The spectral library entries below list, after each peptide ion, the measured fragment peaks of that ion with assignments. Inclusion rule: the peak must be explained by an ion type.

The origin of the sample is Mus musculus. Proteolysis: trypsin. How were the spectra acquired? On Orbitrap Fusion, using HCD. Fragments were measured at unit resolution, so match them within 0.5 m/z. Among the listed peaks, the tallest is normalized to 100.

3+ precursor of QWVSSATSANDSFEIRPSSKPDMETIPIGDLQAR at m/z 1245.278
159.07 ... 12 (imm. W)
287.14 ... 68 (a(2))
297.20 ... 28 (b(2)-H2O)
298.16 ... 28 (b(2)-NH3)
315.19 ... 75 (b(2))
396.26 ... 26 (b(3)-H2O)
397.21 ... 34 (b(3)-NH3)
398.18 ... 11 (b(3)-NH3 iso1)
414.17 ... 60 (b(3))
415.22 ... 22 (b(3) iso1)
483.16 ... 13 (b(4)-H2O)
484.27 ... 22 (b(4)-NH3)
487.30 ... 55 (y(4))
488.29 ... 13 (y(4) iso1)
501.31 ... 13 (b(4))
743.35 ... 13 (b(7)-NH3)
744.28 ... 7 (b(7)-NH3 iso1)
760.36 ... 10 (b(7))
761.45 ... 6 (b(7) iso1)
869.53 ... 100 (y(8))
870.52 ... 47 (y(8) iso1)
1056.26 ... 33 (y(19)^2+)
1083.63 ... 20 (y(10))
1084.62 ... 14 (y(10) iso1)
1294.47 ... 84 (y(23)^2+)
1343.72 ... 27 (y(12))
1344.77 ... 28 (y(12) iso1)
1409.00 ... 24 (y(25)^2+)
Probability correct: 99%

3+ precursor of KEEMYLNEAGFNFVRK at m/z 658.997
120.21 ... 13 (imm. F)
129.16 ... 46 (y(1)-H2O)
136.10 ... 23 (imm. Y)
240.17 ... 15 (b(2)-H2O)
258.12 ... 11 (b(2))
303.22 ... 12 (y(2))
387.11 ... 9 (b(3))
402.33 ... 15 (y(3))
405.91 ... 21 (y(6)^2+)
434.37 ... 30 (y(7)^2+)
469.94 ... 31 (y(8)^2+)
519.36 ... 22 (b(8)^2+)
549.37 ... 22 (y(4))
647.67 ... 25 (y(11)^2+ or b(11)-H2O^2+)
663.41 ... 45 (y(5))
664.34 ... 23 (y(5) iso1)
681.32 ... 37 (b(5))
729.53 ... 16 (y(12)^2+)
794.52 ... 43 (b(6))
795.50 ... 24 (b(6) iso1)
810.45 ... 26 (y(6))
811.39 ... 17 (y(6) iso1)
850.52 ... 20 (y(7)-NH3 or y(14)-H2O^2+)
859.80 ... 26 (y(14)^2+)
867.54 ... 100 (y(7))
868.51 ... 48 (y(7) iso1)
908.45 ... 33 (b(7))
909.45 ... 16 (b(7) iso1)
924.14 ... 31 (y(15)^2+)
938.57 ... 55 (y(8))
939.52 ... 26 (y(8) iso1)
1037.41 ... 21 (b(8))
1038.45 ... 14 (b(8) iso1)
1067.53 ... 17 (y(9))
1148.47 ... 6 (b(10)-NH3)
1164.60 ... 6 (y(10)-NH3)
1165.56 ... 16 (b(10))
1166.61 ... 6 (b(10) iso1)
1181.60 ... 18 (y(10))
1182.62 ... 11 (y(10) iso1)
1294.72 ... 5 (y(11))
1295.73 ... 3 (y(11) iso1)
1312.64 ... 3 (b(11))
Probability correct: 99%

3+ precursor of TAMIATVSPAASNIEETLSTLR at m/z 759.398
145.13 ... 8 (a(2))
173.11 ... 56 (b(2))
175.15 ... 14 (y(1))
288.21 ... 8 (y(2))
304.17 ... 31 (b(3))
389.24 ... 21 (y(3))
399.25 ... 7 (b(4)-H2O)
417.18 ... 11 (b(4))
476.36 ... 38 (y(4))
477.25 ... 7 (y(4) iso1)
488.25 ... 8 (b(5))
571.36 ... 10 (b(6)-H2O or y(5)-H2O)
589.31 ... 22 (b(6) or y(5))
670.38 ... 18 (b(7)-H2O)
690.48 ... 31 (y(6))
691.47 ... 8 (y(6) iso1)
742.61 ... 11 (y(14)-H2O^2+)
751.55 ... 35 (y(14)^2+)
757.40 ... 10 (b(8)-H2O)
819.50 ... 42 (y(7))
820.43 ... 15 (y(7) iso1)
930.52 ... 11 (y(18)^2+ or y(8)-H2O)
948.55 ... 100 (y(8))
949.53 ... 42 (y(8) iso1)
1061.57 ... 25 (y(9))
1062.62 ... 10 (y(9) iso1)
1158.59 ... 3 (y(10)-NH3)
1175.60 ... 12 (y(10))
1176.62 ... 8 (y(10) iso1)
1197.70 ... 3 (b(13)-H2O)
1215.61 ... 2 (b(13))
1245.69 ... 5 (y(11)-NH3)
1246.69 ... 3 (y(11)-NH3 iso1)
1262.65 ... 19 (y(11))
1263.69 ... 10 (y(11) iso1)
1316.62 ... 2 (y(12)-NH3)
1333.67 ... 8 (y(12))
1334.70 ... 5 (y(12) iso1)
1404.74 ... 2 (y(13))
1405.80 ... 2 (y(13) iso1)
1501.76 ... 3 (y(14))
1502.83 ... 2 (y(14) iso1)
1588.83 ... 2 (y(15))
Probability correct: 99%